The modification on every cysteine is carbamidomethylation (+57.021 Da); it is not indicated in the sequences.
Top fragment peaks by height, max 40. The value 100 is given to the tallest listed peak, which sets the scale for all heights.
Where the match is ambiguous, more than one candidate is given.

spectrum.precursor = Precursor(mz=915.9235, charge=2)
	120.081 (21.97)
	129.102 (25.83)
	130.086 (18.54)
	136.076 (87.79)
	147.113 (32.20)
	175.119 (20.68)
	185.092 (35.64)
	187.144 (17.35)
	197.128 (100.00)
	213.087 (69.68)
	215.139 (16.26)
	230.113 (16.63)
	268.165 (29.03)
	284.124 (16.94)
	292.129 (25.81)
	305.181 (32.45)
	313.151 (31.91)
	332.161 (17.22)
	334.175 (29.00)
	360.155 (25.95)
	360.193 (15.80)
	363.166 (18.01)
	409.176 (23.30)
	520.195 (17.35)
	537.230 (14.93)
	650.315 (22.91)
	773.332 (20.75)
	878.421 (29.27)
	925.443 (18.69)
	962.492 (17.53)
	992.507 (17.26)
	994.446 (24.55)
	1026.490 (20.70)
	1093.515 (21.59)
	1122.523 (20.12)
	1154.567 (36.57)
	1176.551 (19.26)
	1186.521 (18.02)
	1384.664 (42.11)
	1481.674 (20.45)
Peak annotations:
147.113  y1 +K
409.176  y3 +M(ox)D
537.230  y4 +Q
650.315  y5 +L
925.443  y7 +FQ
1026.490  y8 +T
1186.521  y9 +C
773.332  y12++ +PDF
215.139  b2 +IT
129.102  y1-H2O
130.086  y1-NH3
962.492  y8-CH4SO
1122.523  y9-CH4SO
1481.674  y12-CH4SO
197.128  b2-H2O
268.165  b3-H2O
187.144  a2
284.124  internal-APD
360.155  internal-PDF
120.081  immonium F
Call: ITAPDFCTFQLQM(ox)DK
Estimated confidence: secure
Modifications: oxidation on M13 | Chemical formula: C80H123N19O26S2 | Mass error: -0.2 ppm | Observed mass: 1829.832 Da

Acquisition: Organisms in this study: Spodoptera frugiperda and Trichoplusia ni. Conditions of this sample: strain: Sf21; material: cells; extract: tryptic peptides, high pH reversed-phase prefractionated; method: MaxQuant Andromeda peak list, HCD FTMS. For digestion, trypsin was used. Fragment m/z values are singly charged equivalents where a charge could be assigned, and as recorded otherwise.